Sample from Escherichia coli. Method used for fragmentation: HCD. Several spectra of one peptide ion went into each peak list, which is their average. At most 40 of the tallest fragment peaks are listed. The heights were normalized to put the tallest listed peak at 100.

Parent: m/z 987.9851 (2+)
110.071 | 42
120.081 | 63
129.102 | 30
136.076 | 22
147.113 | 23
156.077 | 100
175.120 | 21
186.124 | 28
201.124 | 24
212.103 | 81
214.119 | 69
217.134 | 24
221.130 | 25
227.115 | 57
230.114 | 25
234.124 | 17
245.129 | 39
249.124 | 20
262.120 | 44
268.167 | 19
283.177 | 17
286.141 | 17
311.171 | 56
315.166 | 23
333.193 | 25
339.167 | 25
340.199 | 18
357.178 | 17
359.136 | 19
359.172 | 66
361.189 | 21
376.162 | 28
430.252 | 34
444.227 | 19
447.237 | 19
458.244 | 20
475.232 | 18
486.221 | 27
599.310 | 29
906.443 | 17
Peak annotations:
ion	m/z
y1	156.077
y2	227.115
y3	340.199
b2	245.129
b3	359.172
b4	458.244
b8	906.443
a2	217.134
a4	430.252
int(GID)	286.141
int(PNV)	311.171
int(PSAT)	357.178
int(PSATE)	486.221
int(PSATEL)	599.310
imm(H)	110.071
imm(F)	120.081
imm(Y)	136.076
Assignment: FPNVYGIDMPSATELIAH (confidence 90%)
Elemental formula: C90H135N21O27S | Theoretical neutral mass: 1973.9557 Da